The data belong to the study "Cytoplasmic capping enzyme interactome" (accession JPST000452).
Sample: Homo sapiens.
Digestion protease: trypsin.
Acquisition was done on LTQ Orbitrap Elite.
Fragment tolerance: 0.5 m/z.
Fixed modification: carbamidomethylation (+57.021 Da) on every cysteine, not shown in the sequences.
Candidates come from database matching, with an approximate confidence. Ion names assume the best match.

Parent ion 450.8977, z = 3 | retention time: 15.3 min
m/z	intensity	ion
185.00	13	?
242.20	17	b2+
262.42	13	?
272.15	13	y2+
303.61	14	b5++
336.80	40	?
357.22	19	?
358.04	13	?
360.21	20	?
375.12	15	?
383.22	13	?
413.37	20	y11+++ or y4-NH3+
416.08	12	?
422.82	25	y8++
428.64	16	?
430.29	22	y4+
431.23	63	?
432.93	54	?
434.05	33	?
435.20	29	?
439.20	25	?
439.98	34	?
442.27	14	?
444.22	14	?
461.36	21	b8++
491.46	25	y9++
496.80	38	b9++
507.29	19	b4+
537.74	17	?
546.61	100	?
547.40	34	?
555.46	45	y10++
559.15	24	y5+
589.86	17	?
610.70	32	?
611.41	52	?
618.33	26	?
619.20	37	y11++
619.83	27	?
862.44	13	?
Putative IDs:
#1 IQQHVGEEASPR (near certain)
Elemental formula: C56H91N19O20
Mass error: +1.8 ppm
Backbone bonds with an ion: 9 of 11
Residues the ladder does not order: G6-E7, P11-R12